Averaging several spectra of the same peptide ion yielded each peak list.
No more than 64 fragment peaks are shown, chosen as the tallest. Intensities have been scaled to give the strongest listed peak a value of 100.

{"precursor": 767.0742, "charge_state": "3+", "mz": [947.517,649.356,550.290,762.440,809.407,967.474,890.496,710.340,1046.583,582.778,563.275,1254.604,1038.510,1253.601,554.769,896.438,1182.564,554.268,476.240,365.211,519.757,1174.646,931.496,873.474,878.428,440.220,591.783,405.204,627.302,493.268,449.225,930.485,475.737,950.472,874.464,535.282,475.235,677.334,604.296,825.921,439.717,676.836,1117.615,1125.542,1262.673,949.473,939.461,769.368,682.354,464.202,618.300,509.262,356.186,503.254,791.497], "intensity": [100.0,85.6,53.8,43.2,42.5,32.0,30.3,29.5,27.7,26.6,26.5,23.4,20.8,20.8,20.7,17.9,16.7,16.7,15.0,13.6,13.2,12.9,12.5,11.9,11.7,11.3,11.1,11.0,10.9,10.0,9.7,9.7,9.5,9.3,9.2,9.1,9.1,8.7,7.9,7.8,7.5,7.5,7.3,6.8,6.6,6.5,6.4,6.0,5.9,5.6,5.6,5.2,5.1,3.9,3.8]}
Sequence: KGDYVFVSAASGAVGQLVGQFAK
Confidence: 99%
Molecular formula: C105H163N27O31
Calculated mass: 2298.2008 Da
Explained intensity: 93%
Order taken from the database: K1-Y4, F21-K23
Labelled peaks: y9 (947.52), y6 (649.36), y5 (550.29), y7 (762.44), b7 (809.41), b9 (967.47), y8 (890.50), b6 (710.34), y10 (1046.58), b12-H2O++ (582.78), b5 (563.28), b13 iso1 (1254.60), b10 (1038.51), b13 (1253.60), b11-H2O++ iso1 (554.77), b8 (896.44), b12 (1182.56), b11-H2O++ (554.27), y4-NH3 (476.24), y3 (365.21), b10++ (519.76), y12 (1174.65), y8-NH3 (873.47), b8-H2O (878.43), b12++ (591.78), b7++ (405.20), b13++ (627.30), y4 (493.27), y9-NH3 (930.49), b9-H2O++ iso1 (475.74), y8-NH3 iso1 (874.46), a5 (535.28), b9-H2O++ (475.24), b14++ iso1 (677.33), b17++ (825.92), b8-H2O++ (439.72), b14++ (676.84), y11 (1117.62), b11 (1125.54), b9-H2O (949.47), b16++ (769.37), a6 (682.35), b4 (464.20), b13-H2O++ (618.30), int. YVFV (509.26), int. AVGQ (356.19)

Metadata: The analysed material came from Zea mays. Ion dissociation was performed by CID.